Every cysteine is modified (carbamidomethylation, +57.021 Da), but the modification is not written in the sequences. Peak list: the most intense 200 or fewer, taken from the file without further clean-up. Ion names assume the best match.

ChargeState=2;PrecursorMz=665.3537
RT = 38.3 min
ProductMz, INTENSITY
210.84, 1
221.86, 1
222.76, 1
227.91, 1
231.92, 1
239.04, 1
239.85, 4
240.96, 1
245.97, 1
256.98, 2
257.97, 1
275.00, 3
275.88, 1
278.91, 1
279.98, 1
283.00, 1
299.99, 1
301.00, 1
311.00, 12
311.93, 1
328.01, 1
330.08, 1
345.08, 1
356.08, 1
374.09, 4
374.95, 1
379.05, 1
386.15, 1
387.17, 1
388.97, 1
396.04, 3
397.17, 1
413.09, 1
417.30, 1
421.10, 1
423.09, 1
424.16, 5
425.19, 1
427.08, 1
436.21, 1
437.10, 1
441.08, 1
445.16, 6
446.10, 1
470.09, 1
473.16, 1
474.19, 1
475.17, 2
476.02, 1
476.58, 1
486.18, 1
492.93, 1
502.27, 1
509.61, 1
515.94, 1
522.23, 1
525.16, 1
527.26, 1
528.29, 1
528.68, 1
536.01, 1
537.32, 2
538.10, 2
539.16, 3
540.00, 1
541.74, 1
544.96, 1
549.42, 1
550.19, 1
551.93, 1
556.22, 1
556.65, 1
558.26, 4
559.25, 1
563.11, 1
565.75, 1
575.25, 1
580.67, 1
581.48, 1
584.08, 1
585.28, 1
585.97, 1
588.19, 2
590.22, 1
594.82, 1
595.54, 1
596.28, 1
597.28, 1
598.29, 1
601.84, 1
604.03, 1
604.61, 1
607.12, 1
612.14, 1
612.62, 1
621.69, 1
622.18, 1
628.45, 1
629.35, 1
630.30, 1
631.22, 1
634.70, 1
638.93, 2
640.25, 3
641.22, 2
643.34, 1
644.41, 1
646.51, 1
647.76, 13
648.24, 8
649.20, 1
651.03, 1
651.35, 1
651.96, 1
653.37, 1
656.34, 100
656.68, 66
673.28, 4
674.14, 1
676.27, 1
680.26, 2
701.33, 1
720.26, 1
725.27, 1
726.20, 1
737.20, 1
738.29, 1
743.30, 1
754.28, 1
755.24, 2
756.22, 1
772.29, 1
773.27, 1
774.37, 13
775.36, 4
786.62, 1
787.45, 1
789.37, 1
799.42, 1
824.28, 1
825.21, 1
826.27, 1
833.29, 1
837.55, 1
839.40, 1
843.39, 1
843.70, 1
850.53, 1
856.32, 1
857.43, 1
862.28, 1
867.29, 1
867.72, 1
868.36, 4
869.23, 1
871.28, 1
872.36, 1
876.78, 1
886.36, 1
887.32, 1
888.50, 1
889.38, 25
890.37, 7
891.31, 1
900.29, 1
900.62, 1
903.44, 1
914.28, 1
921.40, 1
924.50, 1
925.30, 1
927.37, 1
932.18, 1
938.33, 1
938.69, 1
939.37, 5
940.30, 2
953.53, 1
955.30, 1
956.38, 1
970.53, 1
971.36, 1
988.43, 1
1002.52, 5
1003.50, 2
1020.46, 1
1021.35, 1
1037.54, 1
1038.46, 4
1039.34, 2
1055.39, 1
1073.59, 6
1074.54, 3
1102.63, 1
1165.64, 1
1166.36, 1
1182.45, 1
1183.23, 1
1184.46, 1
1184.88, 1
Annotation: y2 +QK = 275.00, y3 +V = 374.09, y4 +A = 445.16, y5 +L = 558.26, y6 +D = 673.28, y7 +T = 774.37, y8 +D = 889.38, y9 +L = 1002.52, y10 +A = 1073.59, b3-NH3 = 311.00, b4-NH3 = 424.16, b5-H2O = 538.10, b5-NH3 = 539.16, b6-NH3 = 640.25, b7-NH3 = 755.24, b8-NH3 = 868.36, b9-NH3 = 939.37, b10-NH3 = 1038.46, p-H2O++ = 656.34, y3 M+1 = 374.95, b4-NH3 M+1 = 425.19, y4 M+1 = 446.10, b5-NH3 M+1 = 540.00, y5 M+1 = 559.25, b6-NH3 M+1 = 641.22, y6 M+1 = 674.14, b7-NH3 M+1 = 756.22, y7 M+1 = 775.36, b8-NH3 M+1 = 869.23, y8 M+1 = 890.37, b9-NH3 M+1 = 940.30, y9 M+1 = 1003.50, b10-NH3 M+1 = 1039.34, y10 M+1 = 1074.54
Putative peptide: QQALDTDLAVQK
Estimated probability: 99%
Runners-up: none close
Modifications: none
Monoisotopic mass: 1328.6936 Da
Precursor mass error: -0.6 ppm
Matched intensity: 56%
Backbone bonds with an ion: 9 of 11
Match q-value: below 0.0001
Precursor neutral mass: 1328.693 Da
Residues whose order the peaks leave open: Q11-K12

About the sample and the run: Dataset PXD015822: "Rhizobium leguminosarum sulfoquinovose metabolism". Sampled organism(s): Rhizobium cf. leguminosarum. Conditions of this sample: material: whole cell lysate; treatment: sulfoquinovose. The digestion used trypsin. For these measurements the instrument was LTQ Orbitrap Elite and fragmentation was done by CID. MS2 resolution: low (0.5 m/z tolerance).